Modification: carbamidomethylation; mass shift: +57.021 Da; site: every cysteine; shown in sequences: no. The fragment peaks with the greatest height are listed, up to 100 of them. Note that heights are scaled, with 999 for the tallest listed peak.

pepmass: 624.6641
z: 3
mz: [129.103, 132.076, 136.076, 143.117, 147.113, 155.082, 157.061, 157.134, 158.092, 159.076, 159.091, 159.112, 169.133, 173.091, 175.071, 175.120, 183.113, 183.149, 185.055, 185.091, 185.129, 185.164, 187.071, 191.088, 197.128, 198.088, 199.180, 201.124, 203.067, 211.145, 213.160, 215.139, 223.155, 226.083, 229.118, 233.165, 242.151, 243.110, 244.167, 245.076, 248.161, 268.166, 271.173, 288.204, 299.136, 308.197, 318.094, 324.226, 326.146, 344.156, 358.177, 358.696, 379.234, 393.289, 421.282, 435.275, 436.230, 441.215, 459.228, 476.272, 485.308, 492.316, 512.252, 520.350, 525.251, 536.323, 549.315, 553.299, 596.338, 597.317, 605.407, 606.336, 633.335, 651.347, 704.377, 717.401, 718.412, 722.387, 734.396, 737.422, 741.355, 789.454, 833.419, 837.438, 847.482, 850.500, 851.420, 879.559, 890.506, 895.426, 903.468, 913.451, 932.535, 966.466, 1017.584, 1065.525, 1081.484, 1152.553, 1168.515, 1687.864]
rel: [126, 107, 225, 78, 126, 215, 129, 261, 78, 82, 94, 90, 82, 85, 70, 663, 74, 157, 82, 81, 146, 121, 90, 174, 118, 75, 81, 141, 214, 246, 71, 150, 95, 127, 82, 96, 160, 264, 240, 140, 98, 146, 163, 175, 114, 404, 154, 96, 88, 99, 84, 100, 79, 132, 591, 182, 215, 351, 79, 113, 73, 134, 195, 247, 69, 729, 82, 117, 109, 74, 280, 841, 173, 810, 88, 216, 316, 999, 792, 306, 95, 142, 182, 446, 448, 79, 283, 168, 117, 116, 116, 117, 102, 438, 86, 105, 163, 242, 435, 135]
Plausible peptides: {"LAPPLIVSDDEADTFLR": "very high"}
Modified residues: none
Formula: C84H134N20O28
Calculated monoisotopic mass: 1870.9676 Da
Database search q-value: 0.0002
From protein: Acetylornithine aminotransferase (argD2, A0ABY3ZAG6)
Precursor neutral mass: 1870.970 Da
Residues the ladder does not order: L1-A2
Assignments: y6+ 722.39, y5+ 651.35, y4+ 536.32, y1+ 175.12, PPLI internal 421.28, y8+ 966.47, y10+ 1168.52, PPL internal 308.20, y7+ 851.42, b6+ 605.41, a2+ 157.13, PPLIV internal 520.35, y7-H2O+ 833.42, y3+ 435.28, y2+ 288.20, y5-H2O+ 633.34, y9+ 1081.48, y2-NH3+ 271.17, SDD internal 318.09, b2+ 185.13, y15+ 1687.86, b5+ 492.32, y6-H2O+ 704.38, b4+ 379.23, y1-NH3+ 158.09

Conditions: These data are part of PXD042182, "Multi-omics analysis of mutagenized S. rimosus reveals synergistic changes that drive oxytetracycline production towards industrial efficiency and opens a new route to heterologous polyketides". The sample derives from Streptomyces rimosus subsp. rimosus. Sample conditions: material: cells. The protease used was trypsin. Data acquired on Q Exactive HF. The software merged each recognised isotope cluster into one peak at charge 1.